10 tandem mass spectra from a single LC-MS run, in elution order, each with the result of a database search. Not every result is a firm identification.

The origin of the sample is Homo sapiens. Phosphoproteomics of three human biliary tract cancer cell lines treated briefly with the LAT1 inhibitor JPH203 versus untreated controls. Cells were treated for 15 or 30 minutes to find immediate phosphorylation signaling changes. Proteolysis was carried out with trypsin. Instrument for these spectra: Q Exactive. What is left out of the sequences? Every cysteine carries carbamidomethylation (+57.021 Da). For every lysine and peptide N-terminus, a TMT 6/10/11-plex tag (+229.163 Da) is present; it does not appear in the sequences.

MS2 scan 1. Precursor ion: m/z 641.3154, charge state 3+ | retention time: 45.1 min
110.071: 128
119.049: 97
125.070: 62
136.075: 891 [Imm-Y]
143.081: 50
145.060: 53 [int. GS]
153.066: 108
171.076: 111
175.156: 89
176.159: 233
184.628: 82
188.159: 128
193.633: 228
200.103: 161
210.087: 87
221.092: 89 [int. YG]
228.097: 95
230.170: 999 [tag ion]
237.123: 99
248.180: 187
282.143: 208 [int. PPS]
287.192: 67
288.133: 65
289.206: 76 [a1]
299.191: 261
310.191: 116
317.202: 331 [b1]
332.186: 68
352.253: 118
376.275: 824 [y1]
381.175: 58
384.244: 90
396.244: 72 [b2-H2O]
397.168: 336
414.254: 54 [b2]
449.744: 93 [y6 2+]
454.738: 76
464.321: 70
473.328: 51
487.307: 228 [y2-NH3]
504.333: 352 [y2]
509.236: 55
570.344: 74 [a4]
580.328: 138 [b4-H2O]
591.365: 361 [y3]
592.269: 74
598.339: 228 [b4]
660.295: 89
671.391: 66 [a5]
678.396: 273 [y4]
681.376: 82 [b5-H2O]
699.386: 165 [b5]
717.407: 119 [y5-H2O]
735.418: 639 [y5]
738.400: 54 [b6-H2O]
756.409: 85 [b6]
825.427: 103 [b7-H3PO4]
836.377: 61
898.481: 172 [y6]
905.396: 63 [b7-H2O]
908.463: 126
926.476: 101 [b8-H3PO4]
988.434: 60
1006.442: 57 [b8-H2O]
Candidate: SPPSTGS(ph)TYGSSQK, probable, 85%; or SPPSTGST(ph)YGSSQK, unlikely, 5%
The fragments leave the site open.
PTMs: phosphorylation on S7

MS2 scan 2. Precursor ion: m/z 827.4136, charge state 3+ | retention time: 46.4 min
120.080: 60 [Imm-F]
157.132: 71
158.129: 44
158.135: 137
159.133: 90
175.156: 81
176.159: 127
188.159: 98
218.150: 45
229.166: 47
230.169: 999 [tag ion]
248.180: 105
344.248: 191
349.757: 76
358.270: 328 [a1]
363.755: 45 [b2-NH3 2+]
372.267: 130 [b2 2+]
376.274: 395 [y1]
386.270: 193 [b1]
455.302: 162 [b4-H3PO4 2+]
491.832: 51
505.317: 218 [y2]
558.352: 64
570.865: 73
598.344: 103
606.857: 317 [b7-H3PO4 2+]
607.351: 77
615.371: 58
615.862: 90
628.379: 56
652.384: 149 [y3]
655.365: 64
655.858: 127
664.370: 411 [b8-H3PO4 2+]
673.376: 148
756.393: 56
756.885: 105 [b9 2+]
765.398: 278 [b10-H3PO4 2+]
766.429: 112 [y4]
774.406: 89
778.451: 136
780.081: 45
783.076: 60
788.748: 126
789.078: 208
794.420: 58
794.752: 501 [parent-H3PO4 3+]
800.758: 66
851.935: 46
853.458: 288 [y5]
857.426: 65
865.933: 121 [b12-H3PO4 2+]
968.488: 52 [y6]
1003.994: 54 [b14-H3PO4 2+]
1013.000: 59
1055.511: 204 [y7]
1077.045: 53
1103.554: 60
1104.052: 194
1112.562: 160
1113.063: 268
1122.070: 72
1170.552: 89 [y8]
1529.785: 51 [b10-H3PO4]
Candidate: RKPS(ph)TSDDSDSNFEK, probable, 90%; or RKPSTS(ph)DDSDSNFEK, unlikely, 5%
The fragments leave the site open.
PTMs: phosphorylation on S4

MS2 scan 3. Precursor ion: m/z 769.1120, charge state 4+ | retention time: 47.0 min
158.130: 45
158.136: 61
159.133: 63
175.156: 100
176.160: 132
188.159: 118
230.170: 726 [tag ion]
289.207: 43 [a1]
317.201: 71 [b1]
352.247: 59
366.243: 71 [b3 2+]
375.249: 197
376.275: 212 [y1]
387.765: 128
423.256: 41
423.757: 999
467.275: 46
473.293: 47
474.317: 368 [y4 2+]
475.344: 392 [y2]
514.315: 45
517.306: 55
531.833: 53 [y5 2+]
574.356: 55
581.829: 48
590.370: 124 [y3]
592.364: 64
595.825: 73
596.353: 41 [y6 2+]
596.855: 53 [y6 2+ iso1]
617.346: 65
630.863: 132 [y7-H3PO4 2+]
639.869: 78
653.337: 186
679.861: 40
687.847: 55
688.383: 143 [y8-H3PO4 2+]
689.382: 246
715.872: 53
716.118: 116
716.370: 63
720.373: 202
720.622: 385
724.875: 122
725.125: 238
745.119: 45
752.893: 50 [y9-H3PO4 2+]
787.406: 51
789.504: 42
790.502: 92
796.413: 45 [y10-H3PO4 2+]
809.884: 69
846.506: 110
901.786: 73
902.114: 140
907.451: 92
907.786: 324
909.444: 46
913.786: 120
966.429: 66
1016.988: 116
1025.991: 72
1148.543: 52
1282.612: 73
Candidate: SGKNS(ph)QEDSEDS(ph)EDKDVK, likely, 70%; or SGKNSQEDS(ph)EDS(ph)EDKDVK, unlikely, 15%; or none of these, unlikely, 15%
The fragments leave the site open.

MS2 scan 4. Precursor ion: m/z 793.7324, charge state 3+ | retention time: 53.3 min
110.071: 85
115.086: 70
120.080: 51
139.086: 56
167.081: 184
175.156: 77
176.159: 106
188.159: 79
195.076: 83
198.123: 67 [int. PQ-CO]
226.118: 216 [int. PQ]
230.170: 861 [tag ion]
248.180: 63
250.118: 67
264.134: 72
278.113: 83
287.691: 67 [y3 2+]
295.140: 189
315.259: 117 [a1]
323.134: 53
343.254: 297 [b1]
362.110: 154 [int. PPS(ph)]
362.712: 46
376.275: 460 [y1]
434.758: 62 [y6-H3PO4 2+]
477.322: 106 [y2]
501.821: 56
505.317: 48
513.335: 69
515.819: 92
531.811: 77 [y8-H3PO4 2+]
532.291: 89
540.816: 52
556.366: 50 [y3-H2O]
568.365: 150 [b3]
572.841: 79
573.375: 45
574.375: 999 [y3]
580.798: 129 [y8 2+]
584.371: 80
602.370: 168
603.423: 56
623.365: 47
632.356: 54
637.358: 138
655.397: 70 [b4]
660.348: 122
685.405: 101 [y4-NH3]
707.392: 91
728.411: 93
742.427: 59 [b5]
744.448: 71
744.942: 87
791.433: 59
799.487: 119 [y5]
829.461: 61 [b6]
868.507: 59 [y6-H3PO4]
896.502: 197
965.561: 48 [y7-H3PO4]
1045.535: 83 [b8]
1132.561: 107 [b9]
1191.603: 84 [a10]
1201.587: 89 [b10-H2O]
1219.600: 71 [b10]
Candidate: LPQSSSSESSPPS(ph)PQPTK, confident, 99%
PTMs: phosphorylation on S13

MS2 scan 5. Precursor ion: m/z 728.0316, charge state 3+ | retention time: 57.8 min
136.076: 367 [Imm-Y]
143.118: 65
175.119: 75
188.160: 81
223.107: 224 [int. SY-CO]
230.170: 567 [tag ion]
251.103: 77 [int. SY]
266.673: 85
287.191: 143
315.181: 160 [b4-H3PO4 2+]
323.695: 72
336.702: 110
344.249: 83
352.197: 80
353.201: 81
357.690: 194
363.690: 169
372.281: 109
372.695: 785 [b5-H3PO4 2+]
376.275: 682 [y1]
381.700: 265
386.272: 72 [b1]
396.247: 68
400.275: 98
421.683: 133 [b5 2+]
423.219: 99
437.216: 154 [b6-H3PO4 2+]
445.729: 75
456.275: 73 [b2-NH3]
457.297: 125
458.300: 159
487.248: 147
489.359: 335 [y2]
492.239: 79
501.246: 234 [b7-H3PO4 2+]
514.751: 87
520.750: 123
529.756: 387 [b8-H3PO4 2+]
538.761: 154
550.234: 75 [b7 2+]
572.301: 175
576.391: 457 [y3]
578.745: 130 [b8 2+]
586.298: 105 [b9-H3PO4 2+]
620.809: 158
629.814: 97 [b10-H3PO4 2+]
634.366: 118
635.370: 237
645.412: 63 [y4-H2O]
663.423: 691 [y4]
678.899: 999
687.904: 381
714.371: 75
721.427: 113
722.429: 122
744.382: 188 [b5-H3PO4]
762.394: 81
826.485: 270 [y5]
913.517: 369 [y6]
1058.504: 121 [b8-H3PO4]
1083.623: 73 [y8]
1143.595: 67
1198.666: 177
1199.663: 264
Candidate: RSSS(ph)DEQGLSYSSLK, likely, 65%; or RSS(ph)SDEQGLSYSSLK, unlikely, 25%
The fragments leave the site open.

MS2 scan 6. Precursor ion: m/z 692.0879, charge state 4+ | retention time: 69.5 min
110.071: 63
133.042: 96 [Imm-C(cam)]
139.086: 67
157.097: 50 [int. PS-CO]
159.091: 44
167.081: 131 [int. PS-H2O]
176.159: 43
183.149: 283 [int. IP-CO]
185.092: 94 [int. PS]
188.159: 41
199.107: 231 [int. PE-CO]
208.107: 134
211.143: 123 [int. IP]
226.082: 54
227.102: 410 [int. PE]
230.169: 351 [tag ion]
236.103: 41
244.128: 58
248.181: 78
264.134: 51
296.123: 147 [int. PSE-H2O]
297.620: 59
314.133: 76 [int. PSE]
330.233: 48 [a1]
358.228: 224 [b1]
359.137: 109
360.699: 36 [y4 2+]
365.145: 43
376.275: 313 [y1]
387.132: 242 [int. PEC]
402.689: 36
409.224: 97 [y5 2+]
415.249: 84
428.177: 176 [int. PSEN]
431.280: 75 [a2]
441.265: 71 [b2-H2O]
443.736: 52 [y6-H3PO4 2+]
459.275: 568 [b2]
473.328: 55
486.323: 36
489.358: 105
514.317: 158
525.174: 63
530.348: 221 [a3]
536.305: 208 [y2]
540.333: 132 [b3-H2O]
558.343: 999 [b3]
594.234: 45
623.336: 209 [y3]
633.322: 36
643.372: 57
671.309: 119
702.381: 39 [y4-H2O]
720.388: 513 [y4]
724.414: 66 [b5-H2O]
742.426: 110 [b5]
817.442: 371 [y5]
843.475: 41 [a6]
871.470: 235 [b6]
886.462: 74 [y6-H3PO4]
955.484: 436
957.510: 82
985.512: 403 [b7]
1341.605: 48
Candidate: QTVPSENIPLPECSS(ph)PPSCK, confident, 98%
PTMs: phosphorylation on S15

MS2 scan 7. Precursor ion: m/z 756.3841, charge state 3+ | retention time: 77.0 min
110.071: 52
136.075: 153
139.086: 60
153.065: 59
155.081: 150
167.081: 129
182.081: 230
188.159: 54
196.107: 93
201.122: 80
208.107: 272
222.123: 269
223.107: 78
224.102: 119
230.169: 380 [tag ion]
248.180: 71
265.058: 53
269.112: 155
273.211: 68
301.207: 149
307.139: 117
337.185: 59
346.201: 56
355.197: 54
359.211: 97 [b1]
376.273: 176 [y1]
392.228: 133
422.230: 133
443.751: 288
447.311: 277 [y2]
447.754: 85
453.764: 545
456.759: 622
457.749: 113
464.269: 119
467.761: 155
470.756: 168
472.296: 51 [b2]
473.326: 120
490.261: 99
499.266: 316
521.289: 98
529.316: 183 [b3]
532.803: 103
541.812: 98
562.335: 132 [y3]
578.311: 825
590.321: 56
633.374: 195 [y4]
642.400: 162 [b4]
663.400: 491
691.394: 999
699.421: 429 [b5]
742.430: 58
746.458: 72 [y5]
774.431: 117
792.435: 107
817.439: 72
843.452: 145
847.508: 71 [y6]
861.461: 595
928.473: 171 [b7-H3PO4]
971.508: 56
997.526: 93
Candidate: ELGLGCS(ph)PPAETLADAK, confident, 98%
PTMs: phosphorylation on S7

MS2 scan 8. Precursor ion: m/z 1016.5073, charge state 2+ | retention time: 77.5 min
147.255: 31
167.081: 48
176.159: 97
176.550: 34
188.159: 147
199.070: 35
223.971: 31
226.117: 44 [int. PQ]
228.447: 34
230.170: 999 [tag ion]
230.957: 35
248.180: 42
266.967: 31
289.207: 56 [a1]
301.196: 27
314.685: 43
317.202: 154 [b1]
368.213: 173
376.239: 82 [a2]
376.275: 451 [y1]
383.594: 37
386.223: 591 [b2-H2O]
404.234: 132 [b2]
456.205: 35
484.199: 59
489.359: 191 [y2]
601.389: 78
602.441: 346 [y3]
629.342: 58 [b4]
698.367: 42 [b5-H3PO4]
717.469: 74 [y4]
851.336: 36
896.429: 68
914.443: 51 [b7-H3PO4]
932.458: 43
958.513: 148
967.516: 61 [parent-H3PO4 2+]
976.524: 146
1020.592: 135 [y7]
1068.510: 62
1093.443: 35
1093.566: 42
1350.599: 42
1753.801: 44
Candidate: SSPQS(ph)TDTAMDLLK, likely, 75%; or SSPQST(ph)DTAMDLLK, unlikely, 15%
The fragments leave the site open.

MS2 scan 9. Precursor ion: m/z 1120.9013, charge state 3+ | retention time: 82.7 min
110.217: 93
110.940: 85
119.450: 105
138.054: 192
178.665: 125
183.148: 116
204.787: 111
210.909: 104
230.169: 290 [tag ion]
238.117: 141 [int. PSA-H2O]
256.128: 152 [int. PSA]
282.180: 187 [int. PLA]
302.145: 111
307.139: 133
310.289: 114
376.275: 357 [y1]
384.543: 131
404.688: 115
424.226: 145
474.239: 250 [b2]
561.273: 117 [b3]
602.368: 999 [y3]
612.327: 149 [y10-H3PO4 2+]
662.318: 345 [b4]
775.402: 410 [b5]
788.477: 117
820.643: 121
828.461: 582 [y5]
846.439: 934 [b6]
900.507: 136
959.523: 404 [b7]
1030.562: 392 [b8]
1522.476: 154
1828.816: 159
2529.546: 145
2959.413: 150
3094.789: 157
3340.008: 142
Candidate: EDSTLALAVGSESPLATPAS(ph)PSAAPEPEK, possible, 45%; or EDSTLALAVGSESPLATPASPS(ph)AAPEPEK, unlikely, 20%; or EDSTLALAVGSES(ph)PLATPASPSAAPEPEK, unlikely, 10%; or EDSTLALAVGSESPLAT(ph)PASPSAAPEPEK, unlikely, 5%; or none of these, unlikely, 20%
The fragments leave the site open.

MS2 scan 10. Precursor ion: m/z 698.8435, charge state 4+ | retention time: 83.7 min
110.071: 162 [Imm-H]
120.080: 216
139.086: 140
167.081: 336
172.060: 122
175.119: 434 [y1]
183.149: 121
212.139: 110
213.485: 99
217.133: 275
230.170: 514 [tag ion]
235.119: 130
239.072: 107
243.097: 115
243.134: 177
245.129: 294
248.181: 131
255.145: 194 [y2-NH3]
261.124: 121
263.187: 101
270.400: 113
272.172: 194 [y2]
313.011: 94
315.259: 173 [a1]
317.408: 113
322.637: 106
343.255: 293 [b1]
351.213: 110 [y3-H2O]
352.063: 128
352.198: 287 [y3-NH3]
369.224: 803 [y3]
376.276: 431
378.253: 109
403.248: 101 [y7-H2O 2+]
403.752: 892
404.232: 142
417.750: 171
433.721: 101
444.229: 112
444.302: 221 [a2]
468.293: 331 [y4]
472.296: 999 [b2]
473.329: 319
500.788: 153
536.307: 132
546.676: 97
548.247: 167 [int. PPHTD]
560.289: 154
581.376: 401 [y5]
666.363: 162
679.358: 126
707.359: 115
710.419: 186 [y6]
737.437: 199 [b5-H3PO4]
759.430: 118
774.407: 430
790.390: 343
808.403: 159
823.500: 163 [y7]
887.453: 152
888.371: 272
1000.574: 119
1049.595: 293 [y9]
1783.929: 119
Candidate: LEPVS(ph)PPS(ph)PPHTDPELELVPPR, likely, 70%; or LEPVS(ph)PPSPPHT(ph)DPELELVPPR, unlikely, 25%
The fragments leave the site open.